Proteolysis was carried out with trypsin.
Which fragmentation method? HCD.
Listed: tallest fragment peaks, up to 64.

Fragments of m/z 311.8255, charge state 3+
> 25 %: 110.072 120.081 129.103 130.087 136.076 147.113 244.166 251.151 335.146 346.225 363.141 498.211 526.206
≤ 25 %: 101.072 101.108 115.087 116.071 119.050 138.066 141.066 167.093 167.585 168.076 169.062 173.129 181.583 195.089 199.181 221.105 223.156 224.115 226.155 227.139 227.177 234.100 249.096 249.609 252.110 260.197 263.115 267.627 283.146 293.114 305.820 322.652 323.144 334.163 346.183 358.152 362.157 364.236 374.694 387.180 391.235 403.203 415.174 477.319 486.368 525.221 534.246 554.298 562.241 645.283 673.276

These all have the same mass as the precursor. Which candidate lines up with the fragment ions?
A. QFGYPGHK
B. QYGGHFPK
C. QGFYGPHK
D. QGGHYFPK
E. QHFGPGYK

The answer is QGGHYFPK, option D.

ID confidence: high
Annotated peaks:
129.103: y1-H2O
110.072: imm. H
120.081: imm. F
147.113: y1
244.166: y2
130.087: y1-NH3
136.076: imm. Y
363.141: b4-NH3
526.206: b5-NH3
226.155: y2-H2O
362.157: b4-H2O
252.110: internal GGH
403.203: y7++
167.093: internal GH-CO
168.076: b2-H2O
346.183: y5++
391.235: y3
195.089: internal GH
169.062: b2-NH3
263.115: b5-H2O++
673.276: b6-NH3
554.298: y4
374.694: y6++
525.221: b5-H2O
305.820: p-H2O+++
415.174: internal GGHY
181.583: b4-H2O++
358.152: internal GHY
101.108: imm. K
227.139: y2-NH3
101.072: a1